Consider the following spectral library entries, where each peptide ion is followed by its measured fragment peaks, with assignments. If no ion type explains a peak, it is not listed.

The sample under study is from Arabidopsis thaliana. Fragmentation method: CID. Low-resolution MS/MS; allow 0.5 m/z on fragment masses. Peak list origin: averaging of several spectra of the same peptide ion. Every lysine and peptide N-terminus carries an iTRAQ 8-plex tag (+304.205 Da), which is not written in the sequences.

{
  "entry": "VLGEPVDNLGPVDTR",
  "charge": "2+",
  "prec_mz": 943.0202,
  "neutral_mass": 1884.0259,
  "mzs": [276.29, 404.25, 517.43, 574.62, 644.46, 703.56, 704.54, 871.64, 872.62, 986.59, 1014.69, 1015.65, 1128.84, 1182.73, 1183.75, 1241.88, 1298.80, 1368.72, 1369.73, 1481.83, 1482.90, 1610.03, 1610.97],
  "intensities": [20, 31, 17, 13, 16, 51, 7, 100, 25, 9, 73, 12, 11, 77, 22, 10, 9, 38, 11, 46, 17, 62, 24],
  "ann": ["y2", "b1", "b2", "b3", "y6", "b4", "b4 13C", "y8", "y8 13C", "y9", "b7", "b7 13C", "b8", "y11", "y11 13C", "b9", "b10", "y13", "y13 13C", "y14", "y14 13C", "b13", "b13 13C"]
}
ID confidence: secure